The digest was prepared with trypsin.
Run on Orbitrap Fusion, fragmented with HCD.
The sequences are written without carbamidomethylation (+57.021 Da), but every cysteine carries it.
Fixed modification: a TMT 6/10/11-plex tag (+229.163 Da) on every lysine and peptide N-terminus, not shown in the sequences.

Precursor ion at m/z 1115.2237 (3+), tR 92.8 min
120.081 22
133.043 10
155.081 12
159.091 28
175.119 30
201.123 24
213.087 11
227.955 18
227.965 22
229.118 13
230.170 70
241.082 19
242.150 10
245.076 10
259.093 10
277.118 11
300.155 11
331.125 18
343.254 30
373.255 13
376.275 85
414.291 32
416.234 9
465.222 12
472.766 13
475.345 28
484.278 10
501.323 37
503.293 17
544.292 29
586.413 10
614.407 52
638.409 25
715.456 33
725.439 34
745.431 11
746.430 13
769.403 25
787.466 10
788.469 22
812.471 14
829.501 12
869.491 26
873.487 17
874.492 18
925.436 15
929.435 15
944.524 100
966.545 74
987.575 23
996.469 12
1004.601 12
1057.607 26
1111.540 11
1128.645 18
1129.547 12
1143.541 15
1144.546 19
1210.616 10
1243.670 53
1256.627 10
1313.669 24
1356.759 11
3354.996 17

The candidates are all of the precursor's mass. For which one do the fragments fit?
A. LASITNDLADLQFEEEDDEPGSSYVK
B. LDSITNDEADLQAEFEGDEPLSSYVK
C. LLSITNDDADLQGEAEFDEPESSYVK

A

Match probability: 0.99
Explained peaks: {"376.28": "y1", "475.35": "y2", "638.41": "y3", "725.44": "y4", "812.47": "y5", "869.49": "y6", "966.55": "y7", "1210.62": "y9", "343.25": "b1", "414.29": "b2", "501.32": "b3", "614.41": "b4", "715.46": "b5", "829.50": "b6", "944.52": "b7", "1057.61": "b8", "1128.65": "b9", "1243.67": "b10", "1356.76": "b11", "586.41": "a4", "155.08": "internal-PG", "201.12": "internal-SI", "229.12": "internal-DL", "241.08": "internal-EE-H2O", "242.15": "internal-LQ", "245.08": "internal-ED", "259.09": "internal-EE", "277.12": "internal-FE", "300.16": "internal-DLA", "331.13": "internal-TND", "120.08": "F immonium", "230.17": "intact tag"}